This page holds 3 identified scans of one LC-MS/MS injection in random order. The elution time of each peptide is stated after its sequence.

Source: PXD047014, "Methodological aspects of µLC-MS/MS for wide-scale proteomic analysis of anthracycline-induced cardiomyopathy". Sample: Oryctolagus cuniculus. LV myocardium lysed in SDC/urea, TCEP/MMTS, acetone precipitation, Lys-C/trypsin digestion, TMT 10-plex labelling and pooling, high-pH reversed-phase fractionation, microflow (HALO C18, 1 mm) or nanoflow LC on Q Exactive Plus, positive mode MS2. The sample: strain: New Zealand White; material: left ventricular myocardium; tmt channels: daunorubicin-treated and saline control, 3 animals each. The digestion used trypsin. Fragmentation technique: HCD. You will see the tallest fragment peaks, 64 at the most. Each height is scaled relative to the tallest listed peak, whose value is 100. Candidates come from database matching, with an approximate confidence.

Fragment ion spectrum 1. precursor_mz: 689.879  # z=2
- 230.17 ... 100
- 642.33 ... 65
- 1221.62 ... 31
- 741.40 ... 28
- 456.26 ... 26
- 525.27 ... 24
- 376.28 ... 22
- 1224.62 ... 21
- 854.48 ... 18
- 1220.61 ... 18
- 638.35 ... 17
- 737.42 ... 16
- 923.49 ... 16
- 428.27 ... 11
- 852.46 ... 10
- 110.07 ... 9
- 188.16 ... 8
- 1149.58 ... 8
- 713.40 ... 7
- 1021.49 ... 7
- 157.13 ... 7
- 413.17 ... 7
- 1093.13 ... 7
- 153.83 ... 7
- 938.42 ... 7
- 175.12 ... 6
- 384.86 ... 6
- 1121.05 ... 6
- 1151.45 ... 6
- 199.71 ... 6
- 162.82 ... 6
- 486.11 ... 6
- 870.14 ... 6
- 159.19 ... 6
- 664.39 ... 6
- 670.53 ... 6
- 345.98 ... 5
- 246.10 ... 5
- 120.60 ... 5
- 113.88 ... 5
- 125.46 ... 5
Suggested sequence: [TMT6plex]-PEADVLC[Methylthio]K[TMT6plex]
Assignment confidence: 0.99
Interpreted peaks:
230.17 → intact tag
376.28 → y1
428.27 → a2
456.26 → b2
525.27 → y2
638.35 → y3
642.33 → b4
713.40 → a5
737.42 → y4
741.40 → b5
852.46 → y5
854.48 → b6
923.49 → y6
RT (min): 170.5

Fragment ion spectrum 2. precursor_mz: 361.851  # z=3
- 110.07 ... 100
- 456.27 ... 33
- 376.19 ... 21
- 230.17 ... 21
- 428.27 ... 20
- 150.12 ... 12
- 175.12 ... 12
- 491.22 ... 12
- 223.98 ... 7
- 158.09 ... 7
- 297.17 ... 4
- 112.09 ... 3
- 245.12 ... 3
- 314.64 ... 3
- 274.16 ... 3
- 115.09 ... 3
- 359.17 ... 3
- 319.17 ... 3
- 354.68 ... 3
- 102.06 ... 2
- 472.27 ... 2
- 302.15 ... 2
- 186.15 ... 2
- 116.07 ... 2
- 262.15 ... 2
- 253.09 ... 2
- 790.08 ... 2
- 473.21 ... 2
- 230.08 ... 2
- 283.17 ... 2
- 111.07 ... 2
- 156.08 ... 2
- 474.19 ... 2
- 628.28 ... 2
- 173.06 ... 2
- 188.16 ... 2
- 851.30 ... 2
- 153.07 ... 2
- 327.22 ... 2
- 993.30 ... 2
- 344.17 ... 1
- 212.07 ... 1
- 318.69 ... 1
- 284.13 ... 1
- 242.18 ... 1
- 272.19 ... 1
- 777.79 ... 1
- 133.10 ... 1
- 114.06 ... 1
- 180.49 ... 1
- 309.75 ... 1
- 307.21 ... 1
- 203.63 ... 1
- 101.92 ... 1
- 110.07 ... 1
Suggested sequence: [TMT6plex]-PEHDGGSR
Assignment confidence: 0.99
Interpreted peaks:
102.06 → E immonium
110.07 → H immonium
112.09 → R-NH3 immonium
158.09 → y1-NH3
173.06 → internal DG
175.12 → y1
230.08 → internal DGG
230.17 → intact tag
245.12 → y2-NH3
253.09 → internal HD
262.15 → y2
297.17 → b3++
302.15 → y3-NH3
314.64 → y6++
319.17 → y3
327.22 → b1
354.68 → b4++
359.17 → y4-NH3
376.19 → y4
428.27 → a2
456.27 → b2
473.21 → y5-H2O
474.19 → y5-NH3
491.22 → y5
628.28 → y6
RT (min): 5.3

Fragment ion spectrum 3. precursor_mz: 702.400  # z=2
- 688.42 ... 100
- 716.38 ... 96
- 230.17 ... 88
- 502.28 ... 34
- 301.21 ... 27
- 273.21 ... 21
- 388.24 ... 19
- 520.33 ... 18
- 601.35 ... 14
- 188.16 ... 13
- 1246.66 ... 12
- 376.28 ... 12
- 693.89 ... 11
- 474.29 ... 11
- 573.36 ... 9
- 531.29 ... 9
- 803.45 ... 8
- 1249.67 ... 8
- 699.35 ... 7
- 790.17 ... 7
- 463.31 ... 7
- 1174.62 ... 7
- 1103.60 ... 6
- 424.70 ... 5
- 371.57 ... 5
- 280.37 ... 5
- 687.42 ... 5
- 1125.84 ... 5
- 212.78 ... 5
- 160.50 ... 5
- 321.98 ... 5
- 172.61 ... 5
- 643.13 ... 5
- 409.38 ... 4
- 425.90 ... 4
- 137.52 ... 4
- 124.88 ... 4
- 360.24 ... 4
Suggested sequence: [TMT6plex]-ASNVDPAGSK[TMT6plex]
Assignment confidence: 0.99
Interpreted peaks:
230.17 → intact tag
273.21 → a1
301.21 → b1
360.24 → a2
376.28 → y1
388.24 → b2
463.31 → y2
474.29 → a3
502.28 → b3
520.33 → y3
573.36 → y4-H2O
601.35 → b4
688.42 → y5
693.89 → precursor-NH3++
699.35 → b5-NH3
716.38 → b5
803.45 → y6
1103.60 → y9
RT (min): 91.0